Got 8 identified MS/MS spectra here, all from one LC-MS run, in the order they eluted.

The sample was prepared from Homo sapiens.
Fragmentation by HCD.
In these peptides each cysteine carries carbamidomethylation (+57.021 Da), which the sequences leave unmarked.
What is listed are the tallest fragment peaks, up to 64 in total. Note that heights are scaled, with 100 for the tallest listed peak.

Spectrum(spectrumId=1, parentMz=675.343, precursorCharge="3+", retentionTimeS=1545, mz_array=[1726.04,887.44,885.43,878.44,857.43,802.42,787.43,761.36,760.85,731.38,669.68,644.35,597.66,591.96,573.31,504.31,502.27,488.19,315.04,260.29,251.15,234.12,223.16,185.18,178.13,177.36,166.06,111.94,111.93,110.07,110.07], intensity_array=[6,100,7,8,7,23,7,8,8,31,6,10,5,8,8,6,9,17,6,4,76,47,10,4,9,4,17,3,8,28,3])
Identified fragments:
y5: 502.27
y6 +A: 573.31
y7 +A: 644.35
y8 +S: 731.38
y9 +A: 802.42
y17^2: 760.85
y19^2 +PR: 887.44
y19^3: 591.96
b2 +LH: 251.15
b4 +PR: 504.31
b7 +PGE: 787.43
y19-H2O^2: 878.44
a2: 223.16
precursor-NH3^3: 669.68
imm(H): 110.07
Sequence: LHPRPGEGPGHSASAAGAQAR
Probability: 90%
Share of listed intensity explained: 69%; Bonds covered: 8 of 20

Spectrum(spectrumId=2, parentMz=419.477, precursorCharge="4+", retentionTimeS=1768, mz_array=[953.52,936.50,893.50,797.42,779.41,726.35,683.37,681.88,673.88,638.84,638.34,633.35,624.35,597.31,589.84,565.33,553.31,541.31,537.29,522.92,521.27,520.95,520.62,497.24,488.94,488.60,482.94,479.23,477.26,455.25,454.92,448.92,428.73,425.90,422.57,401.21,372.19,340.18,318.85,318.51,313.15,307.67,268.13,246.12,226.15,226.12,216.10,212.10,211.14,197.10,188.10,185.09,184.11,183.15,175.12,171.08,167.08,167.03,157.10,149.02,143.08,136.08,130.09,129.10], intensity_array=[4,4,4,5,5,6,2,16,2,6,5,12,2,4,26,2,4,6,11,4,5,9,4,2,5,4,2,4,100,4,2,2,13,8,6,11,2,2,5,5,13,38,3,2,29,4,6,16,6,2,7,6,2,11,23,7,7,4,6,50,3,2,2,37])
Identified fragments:
y1 +R: 175.12
y3 +PE: 401.21
y5^2 +GR: 307.67
y6^2 +E: 372.19
y7^2 +L: 428.73
y8 +P: 953.52
y8^2: 477.26
y8^3: 318.51
y9^2 +K: 541.31
y10^2 +P: 589.84
y11^2 +S: 633.35
y11^3: 422.57
y12^2 +P: 681.88
y12^3: 454.92
y13^3 +T: 488.60
b2 +PN: 212.10
b3 +T: 313.15
b5 +PS: 497.24
y5-NH3: 597.31
y6-NH3: 726.35
y11-H2O^2: 624.35
b5-H2O: 479.23
a2: 184.11
int PS-CO: 157.10
int PS-H2O: 167.08
int PL-CO: 183.15
int PS: 185.09
int NT-CO: 188.10
int PL: 211.14
int NT: 216.10
int PK: 226.15
int PLE: 340.18
int PLEGR: 553.31
int PKPLE: 565.33
y8^3 13C: 318.85
y13^3 13C: 488.94
Sequence: PNTPSPKPLEGRPER
Probability: 99%
Share of listed intensity explained: 68%; Bonds covered: 11 of 14

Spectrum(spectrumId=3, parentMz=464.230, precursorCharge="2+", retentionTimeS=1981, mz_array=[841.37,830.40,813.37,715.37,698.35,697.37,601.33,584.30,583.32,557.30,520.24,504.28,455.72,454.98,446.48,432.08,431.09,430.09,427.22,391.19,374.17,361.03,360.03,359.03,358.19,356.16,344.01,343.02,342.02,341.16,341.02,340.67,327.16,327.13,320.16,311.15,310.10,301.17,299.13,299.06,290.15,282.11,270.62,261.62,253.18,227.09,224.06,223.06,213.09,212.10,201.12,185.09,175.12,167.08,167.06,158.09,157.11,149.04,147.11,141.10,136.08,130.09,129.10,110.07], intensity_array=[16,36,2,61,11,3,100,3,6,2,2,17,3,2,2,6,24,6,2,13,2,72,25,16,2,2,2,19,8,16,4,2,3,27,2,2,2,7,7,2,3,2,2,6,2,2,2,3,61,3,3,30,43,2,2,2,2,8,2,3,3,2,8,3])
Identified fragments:
y1 +R: 175.12
y2 +D: 290.15
y3 +T: 391.19
y4 +L: 504.28
y5 +P: 601.33
y5^2: 301.17
y6 +N: 715.37
y6^2: 358.19
y7 +D: 830.40
b2 +PD: 213.09
b3 +N: 327.13
y1-H2O: 157.11
y1-NH3: 158.09
y3-NH3: 374.17
y5-H2O: 583.32
y5-NH3: 584.30
y6-H2O: 697.37
y6-NH3: 698.35
y7-NH3: 813.37
b3-NH3: 310.10
b5-NH3: 520.24
a2: 185.09
a3: 299.13
precursor-NH3^2: 455.72
int NP: 212.10
int PLTD: 427.22
Sequence: PDNPLTDR
Probability: 99%
Share of listed intensity explained: 61%; Bonds covered: 7 of 7

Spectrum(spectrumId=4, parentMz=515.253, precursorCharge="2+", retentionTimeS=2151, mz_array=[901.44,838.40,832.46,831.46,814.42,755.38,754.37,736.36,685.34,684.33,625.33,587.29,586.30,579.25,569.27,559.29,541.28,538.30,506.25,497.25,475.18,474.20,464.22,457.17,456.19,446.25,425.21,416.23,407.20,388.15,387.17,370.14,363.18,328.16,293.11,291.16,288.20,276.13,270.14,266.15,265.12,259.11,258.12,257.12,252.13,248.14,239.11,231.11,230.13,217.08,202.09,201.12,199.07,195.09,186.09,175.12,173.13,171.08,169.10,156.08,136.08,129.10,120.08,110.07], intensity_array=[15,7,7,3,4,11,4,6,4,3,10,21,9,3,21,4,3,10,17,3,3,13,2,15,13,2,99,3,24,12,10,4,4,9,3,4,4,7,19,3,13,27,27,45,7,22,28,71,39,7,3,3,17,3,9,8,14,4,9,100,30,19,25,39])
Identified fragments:
y1 +H: 156.08
y2 +T: 257.12
y3 +A: 328.16
y4 +P: 425.21
y5 +L: 538.30
y6 +S: 625.33
y7 +E: 754.37
y8 +F: 901.44
b2 +QF: 276.13
y2-H2O: 239.11
y4-H2O: 407.20
y7-H2O: 736.36
b2-H2O: 258.12
b2-NH3: 259.11
b3-H2O: 387.17
b3-NH3: 388.15
b4-H2O: 474.20
b4-NH3: 475.18
b5-H2O: 587.29
b6-H2O: 684.33
b7-H2O: 755.38
a2: 248.14
precursor-H2O^2: 506.25
int PA: 169.10
int SL-CO: 173.13
int ES-H2O: 199.07
int SL: 201.12
int ES: 217.08
int PAT-H2O: 252.13
int PAT: 270.14
imm(H): 110.07
imm(F): 120.08
Sequence: QFESLPATH
Probability: 99%
Share of listed intensity explained: 67%; Bonds covered: 8 of 8

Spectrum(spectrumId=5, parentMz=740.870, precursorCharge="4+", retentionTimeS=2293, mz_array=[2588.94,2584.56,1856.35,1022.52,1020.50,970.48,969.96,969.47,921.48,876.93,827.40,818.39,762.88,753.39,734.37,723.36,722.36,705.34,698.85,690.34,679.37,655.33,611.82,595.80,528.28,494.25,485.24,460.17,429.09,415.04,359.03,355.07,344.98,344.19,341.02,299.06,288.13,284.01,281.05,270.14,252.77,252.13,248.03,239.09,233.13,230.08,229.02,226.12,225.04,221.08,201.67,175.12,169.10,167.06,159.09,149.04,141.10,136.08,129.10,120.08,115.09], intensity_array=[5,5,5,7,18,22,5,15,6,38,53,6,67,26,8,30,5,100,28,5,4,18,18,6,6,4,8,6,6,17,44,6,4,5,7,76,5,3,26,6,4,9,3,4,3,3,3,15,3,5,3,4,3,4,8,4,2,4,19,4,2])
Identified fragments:
y1 +R: 175.12
y11: 969.47
y11^2: 485.24
y13^2 +PR: 611.82
y14^2 +S: 655.33
y15^2 +S: 698.85
y16^2 +A: 734.37
y17^2 +G: 762.88
y18^2 +E: 827.40
y19^2 +V: 876.93
y21^2 +TW: 1020.50
b4: 344.19
b6 +PS: 528.28
b8 +PQ: 753.39
b10 +PA: 921.48
b11 +T: 1022.52
y18-H2O^2: 818.39
b12-H2O^2: 595.80
int PA-CO: 141.10
int PA: 169.10
int PQ: 226.12
int PAT-H2O: 252.13
int PAT: 270.14
int TW: 288.13
imm(W): 159.09
Sequence: SGAKPSPQPATWVEGASSPRPPSSGAGPGSR
Probability: 90%
Share of listed intensity explained: 46%; Bonds covered: 14 of 30

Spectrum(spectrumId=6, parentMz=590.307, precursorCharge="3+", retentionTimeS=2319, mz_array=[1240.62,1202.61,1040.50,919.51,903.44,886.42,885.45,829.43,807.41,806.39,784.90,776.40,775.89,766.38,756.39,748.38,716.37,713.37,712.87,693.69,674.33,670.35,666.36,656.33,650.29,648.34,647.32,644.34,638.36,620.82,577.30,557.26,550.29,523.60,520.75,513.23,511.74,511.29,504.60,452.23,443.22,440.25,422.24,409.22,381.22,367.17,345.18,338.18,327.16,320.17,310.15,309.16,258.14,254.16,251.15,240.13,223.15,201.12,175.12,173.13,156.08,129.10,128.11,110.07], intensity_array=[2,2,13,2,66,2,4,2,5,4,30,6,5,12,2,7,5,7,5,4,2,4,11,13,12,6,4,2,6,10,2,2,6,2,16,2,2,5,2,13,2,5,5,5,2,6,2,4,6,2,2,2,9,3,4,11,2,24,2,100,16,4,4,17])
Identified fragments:
y1 +H: 156.08
y3 +PG: 310.15
y4 +G: 367.17
y7 +PGE: 650.29
y8 +R: 806.39
y9 +P: 903.44
y9^2: 452.23
y10 +H: 1040.50
y10^2: 520.75
y11^2 +L: 577.30
y12 +S: 1240.62
y12^2: 620.82
y13^2 +A: 656.33
y14^2 +L: 712.87
y15^2 +S: 756.39
y15^3: 504.60
y16^2 +G: 784.90
b2 +SL: 201.12
b3 +G: 258.14
b4 +S: 345.18
y9-H2O^2: 443.22
y13-H2O^2: 647.32
y16-H2O^2: 775.89
b3-H2O: 240.13
b4-H2O: 327.16
b5-H2O: 440.25
b6-H2O: 511.29
a2: 173.13
int LH-CO: 223.15
int LH: 251.15
int PR: 254.16
int SLH-H2O: 320.17
int SLH: 338.18
int ASLH: 409.22
imm(H): 110.07
y14^2 13C: 713.37
y16-H2O^2 13C: 776.40
Sequence: SLGSLASLHPRPGEGPGH
Probability: 99%
Share of listed intensity explained: 80%; Bonds covered: 13 of 17

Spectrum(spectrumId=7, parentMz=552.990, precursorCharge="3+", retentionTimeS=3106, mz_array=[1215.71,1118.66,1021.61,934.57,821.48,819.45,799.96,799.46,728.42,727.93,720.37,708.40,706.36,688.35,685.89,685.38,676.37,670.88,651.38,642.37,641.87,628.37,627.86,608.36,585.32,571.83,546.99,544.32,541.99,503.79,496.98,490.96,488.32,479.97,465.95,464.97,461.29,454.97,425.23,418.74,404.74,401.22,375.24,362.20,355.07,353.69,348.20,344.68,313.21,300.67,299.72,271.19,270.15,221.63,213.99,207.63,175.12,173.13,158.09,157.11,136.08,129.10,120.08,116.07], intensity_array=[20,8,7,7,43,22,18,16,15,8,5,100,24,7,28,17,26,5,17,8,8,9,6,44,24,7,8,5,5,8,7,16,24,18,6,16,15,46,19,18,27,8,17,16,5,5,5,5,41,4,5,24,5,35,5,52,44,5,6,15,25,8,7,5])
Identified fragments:
y1 +R: 175.12
y3 +SL: 375.24
y4 +L: 488.32
y5 +Y: 651.38
y6 +G: 708.40
y7 +L: 821.48
y8 +L: 934.57
y9 +S: 1021.61
y10 +P: 1118.66
y11 +P: 1215.71
y11^2: 608.36
b2 +RR: 313.21
b2^2: 157.11
b3^2 +E: 221.63
b4^2 +P: 270.15
b6^2 +PS: 362.20
b7^2 +L: 418.74
b9^2 +LG: 503.79
b10^2 +Y: 585.32
b11^2 +L: 641.87
b12^2 +S: 685.38
y1-NH3: 158.09
b3-NH3: 425.23
b6-NH3: 706.36
b6-NH3^2: 353.69
b7-NH3: 819.45
b12-H2O^2: 676.37
precursor-H2O^3: 546.99
imm(Y): 136.08
b11^2 13C: 642.37
b12^2 13C: 685.89
Sequence: RREPPSLLGYLSLR
Probability: 99%
Share of listed intensity explained: 64%; Bonds covered: 12 of 13

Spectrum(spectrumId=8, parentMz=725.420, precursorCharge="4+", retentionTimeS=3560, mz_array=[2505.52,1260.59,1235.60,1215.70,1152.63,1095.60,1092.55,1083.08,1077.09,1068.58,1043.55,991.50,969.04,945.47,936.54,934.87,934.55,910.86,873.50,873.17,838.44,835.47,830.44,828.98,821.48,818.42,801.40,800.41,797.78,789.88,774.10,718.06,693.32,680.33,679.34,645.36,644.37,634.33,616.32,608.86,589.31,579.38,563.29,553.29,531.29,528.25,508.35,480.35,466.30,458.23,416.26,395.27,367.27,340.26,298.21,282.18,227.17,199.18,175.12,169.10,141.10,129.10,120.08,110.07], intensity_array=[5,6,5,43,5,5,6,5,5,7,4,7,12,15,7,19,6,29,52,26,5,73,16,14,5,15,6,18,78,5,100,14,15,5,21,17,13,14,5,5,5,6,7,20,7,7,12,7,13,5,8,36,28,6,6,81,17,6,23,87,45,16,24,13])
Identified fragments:
y1 +R: 175.12
y7: 821.48
y11: 1215.70
y14^2 +RRE: 828.98
y19^3: 718.06
y21^3 +PA: 774.10
y22^3 +A: 797.78
y23^3 +L: 835.47
y24^3 +L: 873.17
y25^3 +L: 910.86
y26^3 +A: 934.55
b2 +PA: 169.10
b3 +L: 282.18
b4 +L: 395.27
b5 +L: 508.35
b6 +A: 579.38
y17-NH3^2: 969.04
a2: 141.10
a4: 367.27
a5: 480.35
int LL-CO: 199.18
int LL: 227.17
int ALL: 298.21
int LLL: 340.26
y24^3 13C: 873.50
Sequence: PALLLAPAPTPAERREPPSLLGYLSLR
Probability: 90%
Share of listed intensity explained: 68%; Bonds covered: 11 of 26